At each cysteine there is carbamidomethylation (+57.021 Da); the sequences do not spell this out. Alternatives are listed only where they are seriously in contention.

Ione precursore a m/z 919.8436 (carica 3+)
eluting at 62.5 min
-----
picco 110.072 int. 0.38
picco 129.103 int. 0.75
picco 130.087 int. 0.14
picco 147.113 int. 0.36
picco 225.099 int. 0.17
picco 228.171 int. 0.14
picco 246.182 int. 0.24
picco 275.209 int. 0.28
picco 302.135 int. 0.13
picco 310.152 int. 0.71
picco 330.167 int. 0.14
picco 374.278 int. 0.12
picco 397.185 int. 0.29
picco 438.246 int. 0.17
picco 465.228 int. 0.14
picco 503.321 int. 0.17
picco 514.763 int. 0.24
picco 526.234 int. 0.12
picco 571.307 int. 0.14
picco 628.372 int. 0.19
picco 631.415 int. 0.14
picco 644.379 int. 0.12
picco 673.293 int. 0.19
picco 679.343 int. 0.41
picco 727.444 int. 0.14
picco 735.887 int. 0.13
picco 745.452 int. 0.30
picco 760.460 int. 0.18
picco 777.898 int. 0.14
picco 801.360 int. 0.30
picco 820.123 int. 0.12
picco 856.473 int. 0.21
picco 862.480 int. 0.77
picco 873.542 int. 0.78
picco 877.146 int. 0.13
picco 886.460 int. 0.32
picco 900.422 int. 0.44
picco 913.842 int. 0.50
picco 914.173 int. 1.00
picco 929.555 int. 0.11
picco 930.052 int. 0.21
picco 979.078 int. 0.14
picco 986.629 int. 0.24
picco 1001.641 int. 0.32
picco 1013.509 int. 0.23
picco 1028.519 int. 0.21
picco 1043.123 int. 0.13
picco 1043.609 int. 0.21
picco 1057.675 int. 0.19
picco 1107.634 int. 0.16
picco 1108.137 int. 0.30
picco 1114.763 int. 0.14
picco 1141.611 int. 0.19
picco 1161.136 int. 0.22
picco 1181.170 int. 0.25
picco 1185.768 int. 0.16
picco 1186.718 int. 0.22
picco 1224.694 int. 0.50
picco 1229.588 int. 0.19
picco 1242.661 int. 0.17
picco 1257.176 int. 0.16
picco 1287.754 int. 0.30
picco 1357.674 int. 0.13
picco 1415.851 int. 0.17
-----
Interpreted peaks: 110.072 = Imm-H, 129.103 = y1-H2O, 130.087 = y1-NH3, 147.113 = y1, 225.099 = internal HS, 228.171 = internal VK, 275.209 = y2, 302.135 = internal TEA, 310.152 = b3, 330.167 = internal LTD, 374.278 = y3, 397.185 = b4, 631.415 = y6, 673.293 = b6, 760.460 = y7, 801.360 = b7, 862.480 = y23^3, 873.542 = y8, 900.422 = b8, 913.842 = precursor-H2O^3, 914.173 = precursor-NH3^3, 929.555 = y17^2, 930.052 = y17^2 iso1, 979.078 = y18^2, 1001.641 = y9, 1013.509 = b9, 1043.123 = y19^2, 1107.634 = y20^2, 1108.137 = y20^2 iso1, 1181.170 = y21^2, 1185.768 = y11, 1224.694 = y22^2, 1229.588 = b11, 1415.851 = y13
What it could be:
- TAHSFEQVLTDITEAIKLETGVVKK, high, 98%
Mods: none
Elemental formula: C123H205N31O40
Matched intensity: 65%
Protein match: Neuronal migration protein doublecortin (DCX, O43602)
Precursor neutral mass: 2756.509 Da

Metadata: The sample analysed here came from Homo sapiens. Proteins were cut into peptides with trypsin. Method used for fragmentation: HCD.